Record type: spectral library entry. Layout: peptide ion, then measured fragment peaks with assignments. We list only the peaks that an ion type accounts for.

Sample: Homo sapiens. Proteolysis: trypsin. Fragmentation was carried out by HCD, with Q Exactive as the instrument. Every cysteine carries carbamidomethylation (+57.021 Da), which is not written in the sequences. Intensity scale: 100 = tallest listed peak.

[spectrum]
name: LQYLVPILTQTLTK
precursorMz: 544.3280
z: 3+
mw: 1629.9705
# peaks
129.102 (23) y1-H2O
130.086 (17) y1-NH3
136.075 (45) imm(Y)
147.112 (25) y1
183.149 (49) int PI-CO
185.164 (7) int LV-CO
187.144 (16) int LT-CO
197.128 (10) int VP
211.144 (21) int PI
212.103 (21) int TQ-H2O
213.159 (7) int LV
214.155 (6) a2
215.138 (19) int LT
225.123 (18) b2-NH3
230.113 (29) int TQ
230.149 (8) y2-H2O
242.149 (100) b2
248.160 (24) y2
249.159 (38) int YL-CO
264.133 (12) int QY-CO
277.154 (26) int YL
292.129 (9) int QY
310.212 (5) int LVP
313.149 (19) int TQT-H2O
331.160 (14) int TQT
361.242 (8) y3
376.222 (8) int YLV
387.202 (5) b3-H2O
388.187 (10) b3-NH3
405.211 (50) b3
462.290 (12) y4
490.300 (5) a4
507.812 (7) y9²⁺
518.294 (11) b4
572.344 (6) y5-H2O
590.349 (6) y5
617.363 (10) b5
691.402 (17) y6
786.471 (6) y7-H2O
804.482 (17) y7
Confidence: very high